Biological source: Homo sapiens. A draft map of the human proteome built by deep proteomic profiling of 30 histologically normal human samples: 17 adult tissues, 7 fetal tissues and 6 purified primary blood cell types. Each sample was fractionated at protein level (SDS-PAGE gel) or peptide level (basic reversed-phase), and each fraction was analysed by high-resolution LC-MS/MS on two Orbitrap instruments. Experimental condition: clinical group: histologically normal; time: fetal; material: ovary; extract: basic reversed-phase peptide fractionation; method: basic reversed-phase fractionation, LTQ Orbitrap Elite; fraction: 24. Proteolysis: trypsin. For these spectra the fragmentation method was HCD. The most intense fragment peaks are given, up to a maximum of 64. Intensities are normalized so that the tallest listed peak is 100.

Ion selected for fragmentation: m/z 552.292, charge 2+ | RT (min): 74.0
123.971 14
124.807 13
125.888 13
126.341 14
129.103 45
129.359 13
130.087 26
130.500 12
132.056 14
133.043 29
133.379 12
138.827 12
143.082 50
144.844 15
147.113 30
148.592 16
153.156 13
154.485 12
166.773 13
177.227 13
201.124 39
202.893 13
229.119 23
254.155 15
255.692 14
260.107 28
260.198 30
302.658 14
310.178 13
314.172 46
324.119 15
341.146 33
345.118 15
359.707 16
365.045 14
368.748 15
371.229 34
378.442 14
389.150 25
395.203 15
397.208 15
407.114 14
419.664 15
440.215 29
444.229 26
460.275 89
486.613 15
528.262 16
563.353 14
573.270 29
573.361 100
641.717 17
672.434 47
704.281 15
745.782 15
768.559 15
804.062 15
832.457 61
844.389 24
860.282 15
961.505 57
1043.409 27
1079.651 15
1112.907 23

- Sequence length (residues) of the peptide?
  9 amino acid residues.

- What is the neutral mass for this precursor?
  Neutral mass = 2 × (m/z − 1.00728) = 1102.569 Da.

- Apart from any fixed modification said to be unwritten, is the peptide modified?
  Yes, it is modified: carbamylation on the N-terminus and carbamidomethylation on C3.

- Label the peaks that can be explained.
  147.113 y1 +K
260.198 y2 +L
460.275 y4 +AE
573.361 y5 +L
672.434 y6 +V
832.457 y7 +C[+57.0215]
961.505 y8 +E
143.082 b1 +[+43.0058]-V
844.389 b7
129.103 y1-18
130.087 y1-17
371.229 y3-18
314.172 internal LAE
389.150 internal EC[+57.0215]V
444.229 internal C[+57.0215]VLA
133.043 Imm-C(cam)

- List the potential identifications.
  * [+43.0058]-VEC[+57.0215]VLAELK (99%)

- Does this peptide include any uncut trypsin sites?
  Missed sites: 0.

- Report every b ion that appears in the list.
  b1 and b7.

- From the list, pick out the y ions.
  y1, y2, y4, y5, y6, y7 and y8.